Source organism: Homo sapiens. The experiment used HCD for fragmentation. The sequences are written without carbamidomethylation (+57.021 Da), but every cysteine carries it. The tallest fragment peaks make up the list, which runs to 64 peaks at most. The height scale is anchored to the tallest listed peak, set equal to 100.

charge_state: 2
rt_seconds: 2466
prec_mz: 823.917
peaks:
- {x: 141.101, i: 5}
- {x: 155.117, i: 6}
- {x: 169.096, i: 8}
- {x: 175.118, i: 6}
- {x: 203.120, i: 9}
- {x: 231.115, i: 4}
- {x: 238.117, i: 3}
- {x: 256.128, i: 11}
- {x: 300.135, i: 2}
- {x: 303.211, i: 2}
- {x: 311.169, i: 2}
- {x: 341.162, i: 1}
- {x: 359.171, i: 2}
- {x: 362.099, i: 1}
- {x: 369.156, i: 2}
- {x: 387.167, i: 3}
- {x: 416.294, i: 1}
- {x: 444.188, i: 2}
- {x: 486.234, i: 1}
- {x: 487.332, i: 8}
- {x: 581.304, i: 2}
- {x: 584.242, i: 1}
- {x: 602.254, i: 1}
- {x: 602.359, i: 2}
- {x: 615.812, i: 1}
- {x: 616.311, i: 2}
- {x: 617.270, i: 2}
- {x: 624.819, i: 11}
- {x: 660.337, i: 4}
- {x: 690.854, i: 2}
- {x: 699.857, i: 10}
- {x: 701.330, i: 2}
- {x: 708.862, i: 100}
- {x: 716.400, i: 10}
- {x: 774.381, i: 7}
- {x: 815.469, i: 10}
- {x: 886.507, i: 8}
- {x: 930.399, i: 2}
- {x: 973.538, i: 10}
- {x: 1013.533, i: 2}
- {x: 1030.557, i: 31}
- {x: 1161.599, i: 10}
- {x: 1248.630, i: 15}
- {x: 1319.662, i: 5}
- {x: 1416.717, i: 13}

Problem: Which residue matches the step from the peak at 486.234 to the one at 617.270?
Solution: The gap comes to 131.036. The residue that fits is methionine (M), residue mass 131.040.

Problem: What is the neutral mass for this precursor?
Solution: That works out to 1645.819 Da: (m/z − 1.00728) × 2.

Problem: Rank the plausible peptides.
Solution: VMPASMGSAVNDALKR, 99%

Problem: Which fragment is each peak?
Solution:
- y1, 175.12
- y2, 303.21
- y3, 416.29
- y4, 487.33
- y5, 602.36
- y6, 716.40
- y7, 815.47
- y8, 886.51
- y9, 973.54
- y10, 1030.56
- y11, 1161.60
- y11^2, 581.30
- y12, 1248.63
- y12^2, 624.82
- y13, 1319.66
- y13^2, 660.34
- y14, 1416.72
- y14^2, 708.86
- y15^2, 774.38
- b2, 231.12
- b5, 486.23
- b6, 617.27
- y10-17, 1013.53
- y12-18^2, 615.81
- y14-18^2, 699.86
- a2, 203.12
- internal PA-28, 141.10
- internal PA, 169.10
- internal PAS-18, 238.12
- internal PAS, 256.13
- internal MPA, 300.14
- internal MPAS, 387.17
- internal PASMG, 444.19
- y12-18^2 M+1, 616.31